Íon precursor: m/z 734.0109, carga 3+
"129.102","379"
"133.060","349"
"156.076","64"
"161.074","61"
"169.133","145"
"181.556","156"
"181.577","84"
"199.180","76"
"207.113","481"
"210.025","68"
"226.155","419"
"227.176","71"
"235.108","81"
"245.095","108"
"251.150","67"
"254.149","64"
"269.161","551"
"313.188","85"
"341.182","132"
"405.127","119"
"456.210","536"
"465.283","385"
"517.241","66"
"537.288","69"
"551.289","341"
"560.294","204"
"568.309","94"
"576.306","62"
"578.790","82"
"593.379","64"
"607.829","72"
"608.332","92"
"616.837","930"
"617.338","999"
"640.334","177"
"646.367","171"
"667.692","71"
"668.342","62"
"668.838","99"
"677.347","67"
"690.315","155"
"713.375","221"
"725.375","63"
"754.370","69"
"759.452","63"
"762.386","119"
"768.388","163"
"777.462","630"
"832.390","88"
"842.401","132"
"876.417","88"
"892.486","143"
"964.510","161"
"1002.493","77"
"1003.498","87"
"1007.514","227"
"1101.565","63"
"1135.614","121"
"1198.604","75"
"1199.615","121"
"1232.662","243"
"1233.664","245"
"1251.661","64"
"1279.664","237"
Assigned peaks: 133.060: y1 +N, 517.241: y5, 227.176: b2 +LL, 1279.664: b11, 640.334: b11++, 762.386: b13++ +PM[Oxidation], 842.401: b14++ +C[Carbamidomethyl], 199.180: a2, 1251.661: a11
Top candidate: LLVKHSQTDQEPM[Oxidation]C[Carbamidomethyl]PVGMN
Chance of being right: 0.75
Close rivals: LLVKHSQTDQEP[Oxidation]MC[Carbamidomethyl]PVGMN (confidence 0.10)
Protein match: Collagen alpha-2(IV) chain (COL4A2, P08572)
Observed mass: 2199.011 Da

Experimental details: Sample species: Homo sapiens. Digestion protease: chymotrypsin. Fragment spectra were generated by HCD and measured on Orbitrap Eclipse.